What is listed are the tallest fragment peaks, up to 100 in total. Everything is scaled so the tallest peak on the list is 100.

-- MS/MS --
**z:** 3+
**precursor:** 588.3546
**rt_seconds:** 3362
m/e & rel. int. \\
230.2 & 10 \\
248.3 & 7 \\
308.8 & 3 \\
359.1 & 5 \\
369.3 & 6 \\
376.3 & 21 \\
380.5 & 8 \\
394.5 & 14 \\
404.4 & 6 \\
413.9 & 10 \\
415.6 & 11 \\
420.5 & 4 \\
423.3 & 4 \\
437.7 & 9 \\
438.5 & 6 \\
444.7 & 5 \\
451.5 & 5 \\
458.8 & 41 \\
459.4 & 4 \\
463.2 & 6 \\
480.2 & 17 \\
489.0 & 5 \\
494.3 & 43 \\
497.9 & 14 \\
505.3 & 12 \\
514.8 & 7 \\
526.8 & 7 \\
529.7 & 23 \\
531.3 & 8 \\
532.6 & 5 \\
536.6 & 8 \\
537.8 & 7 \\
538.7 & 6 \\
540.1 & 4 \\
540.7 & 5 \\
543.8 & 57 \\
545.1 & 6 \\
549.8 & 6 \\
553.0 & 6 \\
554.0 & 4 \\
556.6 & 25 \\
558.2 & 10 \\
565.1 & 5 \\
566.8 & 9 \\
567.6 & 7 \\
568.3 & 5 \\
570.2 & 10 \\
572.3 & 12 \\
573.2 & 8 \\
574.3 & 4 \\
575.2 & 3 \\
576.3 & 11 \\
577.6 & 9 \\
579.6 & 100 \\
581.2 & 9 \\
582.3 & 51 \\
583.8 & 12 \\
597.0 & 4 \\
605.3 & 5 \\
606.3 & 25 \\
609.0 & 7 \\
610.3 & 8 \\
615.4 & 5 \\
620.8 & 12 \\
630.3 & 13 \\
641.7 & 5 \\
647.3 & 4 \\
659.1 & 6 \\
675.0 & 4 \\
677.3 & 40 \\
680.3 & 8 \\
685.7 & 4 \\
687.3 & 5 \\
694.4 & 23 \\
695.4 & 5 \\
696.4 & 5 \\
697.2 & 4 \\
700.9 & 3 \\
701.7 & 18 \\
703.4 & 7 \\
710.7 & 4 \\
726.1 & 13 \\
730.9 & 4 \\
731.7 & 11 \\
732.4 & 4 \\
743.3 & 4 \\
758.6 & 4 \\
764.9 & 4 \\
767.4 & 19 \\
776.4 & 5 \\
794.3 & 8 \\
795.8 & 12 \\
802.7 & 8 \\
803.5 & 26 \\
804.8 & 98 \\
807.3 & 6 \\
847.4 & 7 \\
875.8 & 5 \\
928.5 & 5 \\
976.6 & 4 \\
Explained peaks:
  376.3 y1 +K(tmt)
  505.3 y2 +E
  606.3 y3 +T
  677.3 y4 +A
  776.4 y5 +V
  847.4 y6 +A
  976.6 y7 +E
  731.7 y9++ +K(tmt)E
  394.5 b3++ +(tmt)-AK(tmt)E
  458.8 b4++ +E
  494.3 b5++ +A
  543.8 b6++ +V
  579.6 b7++ +A
  694.4 b9++ +TE
  620.8 b8-H2O++
  630.3 b8++ or a2
  582.3 p-H2O+++
Candidate: (tmt)-AK(tmt)EEAVATEK(tmt)
Chance of being right: 99%
Chemical formula: C69[13C]12H138N15[15N]3O24 | Error: -1.4 ppm | Bonds covered: 8 of 9 | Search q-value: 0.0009 | Source protein: histidine kinase (PAPYR_5602, A0ABQ8UMS0) | Location: 124-133 | Residues the ladder does not order: K2-E3

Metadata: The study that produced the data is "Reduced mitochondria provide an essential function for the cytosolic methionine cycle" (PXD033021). The biological source of the sample is Paratrimastix pyriformis. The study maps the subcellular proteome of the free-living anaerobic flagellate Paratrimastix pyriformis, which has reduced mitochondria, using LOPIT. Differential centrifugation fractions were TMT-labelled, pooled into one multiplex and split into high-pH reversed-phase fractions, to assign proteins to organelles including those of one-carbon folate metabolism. Conditions of this sample: material: cells; tmt channels: differential centrifugation subcellular fractions (LOPIT). Digested with trypsin. Note that the data were acquired on Orbitrap Fusion with CID fragmentation. Fragments were measured at unit resolution, so match them within 0.5 m/z.